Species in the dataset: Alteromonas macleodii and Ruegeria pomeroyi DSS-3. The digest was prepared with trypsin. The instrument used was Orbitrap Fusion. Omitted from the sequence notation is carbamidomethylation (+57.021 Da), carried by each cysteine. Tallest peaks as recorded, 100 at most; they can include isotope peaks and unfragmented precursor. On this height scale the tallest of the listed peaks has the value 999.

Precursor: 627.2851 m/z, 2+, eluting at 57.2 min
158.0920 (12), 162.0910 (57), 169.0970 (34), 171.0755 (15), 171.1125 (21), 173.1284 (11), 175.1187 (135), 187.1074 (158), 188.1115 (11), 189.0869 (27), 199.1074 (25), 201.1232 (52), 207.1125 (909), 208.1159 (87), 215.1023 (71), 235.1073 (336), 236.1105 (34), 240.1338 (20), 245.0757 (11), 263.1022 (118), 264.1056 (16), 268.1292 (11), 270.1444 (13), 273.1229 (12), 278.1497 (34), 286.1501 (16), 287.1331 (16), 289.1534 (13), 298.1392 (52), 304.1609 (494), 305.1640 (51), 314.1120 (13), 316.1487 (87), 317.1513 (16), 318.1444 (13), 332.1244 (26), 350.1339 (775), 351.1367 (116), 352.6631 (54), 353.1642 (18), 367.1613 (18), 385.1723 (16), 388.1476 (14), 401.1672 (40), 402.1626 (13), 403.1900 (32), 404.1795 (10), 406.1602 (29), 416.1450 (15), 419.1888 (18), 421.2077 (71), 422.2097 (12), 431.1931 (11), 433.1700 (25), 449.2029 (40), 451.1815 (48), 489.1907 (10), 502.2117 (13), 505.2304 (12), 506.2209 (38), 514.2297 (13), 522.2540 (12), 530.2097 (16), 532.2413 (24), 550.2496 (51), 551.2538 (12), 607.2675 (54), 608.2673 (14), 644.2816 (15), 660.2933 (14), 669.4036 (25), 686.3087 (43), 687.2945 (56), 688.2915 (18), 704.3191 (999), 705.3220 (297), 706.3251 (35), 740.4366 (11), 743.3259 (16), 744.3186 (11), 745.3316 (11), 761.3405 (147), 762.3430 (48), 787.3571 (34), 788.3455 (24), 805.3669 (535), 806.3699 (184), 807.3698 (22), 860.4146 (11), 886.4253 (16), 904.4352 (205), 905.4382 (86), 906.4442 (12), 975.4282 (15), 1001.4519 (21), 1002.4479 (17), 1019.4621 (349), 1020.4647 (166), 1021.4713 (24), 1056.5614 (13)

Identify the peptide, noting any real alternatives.
1) SFDVTPTSDER (0.99)

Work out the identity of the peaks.
y6+: 704.3191
a2+: 207.1125
b3+: 350.1339
y7+: 805.3669
y2+: 304.1609
y9+: 1019.4621
b2+: 235.1073
y6+ iso1: 705.3220
y8+: 904.4352
y7+ iso1: 806.3699
y9+ iso1: 1020.4647
internal DV-CO: 187.1074
y1+: 175.1187
internal FD: 263.1022
b3+ iso1: 351.1367
internal DVT: 316.1487
a2+ iso1: 208.1159
y8+ iso1: 905.4382
a4+: 421.2077
internal DV: 215.1023
y6-NH3+: 687.2945
y6++: 352.6631
y5+: 607.2675
internal DVT-H2O: 298.1392
internal VT: 201.1232
b5+: 550.2496
y2+ iso1: 305.1640
y6-H2O+: 686.3087
b4+: 449.2029
internal PTSD: 401.1672
y4+: 506.2209
y6+ iso2: 706.3251
b2+ iso1: 236.1105
y7-H2O+: 787.3571
y7++: 403.1900
internal TS: 189.0869
b3-H2O+: 332.1244
internal TP: 199.1074
b5-H2O+: 532.2413
y9+ iso2: 1021.4713
y7-NH3+: 788.3455
y7+ iso2: 807.3698
y9-H2O+: 1001.4519
internal TP-CO: 171.1125
y3+: 419.1888
y6++ iso1: 353.1642
y6-NH3+ iso1: 688.2915
y9-H2O+ iso1: 1002.4479
internal PTSDE: 530.2097
y2-NH3+: 287.1331
y8-H2O+: 886.4253
y2-H2O+: 286.1501
internal FD iso1: 264.1056
internal DVT iso1: 317.1513
internal TS-H2O: 171.0755
y5+ iso1: 608.2673
y3-NH3+: 402.1626
b5+ iso1: 551.2538
y1-NH3+: 158.0920
a5+: 522.2540
y8+ iso2: 906.4442
a4+ iso1: 422.2097
internal DV-CO iso1: 188.1115
internal DE: 245.0757
b4-H2O+: 431.1931
internal VT-CO: 173.1284
y4-NH3+: 489.1907

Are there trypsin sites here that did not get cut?
Zero missed sites.

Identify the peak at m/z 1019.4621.
Ion: y9+. m/z: 1019.4621. Corresponds to the last 9 residues (DVTPTSDER), charge 1+.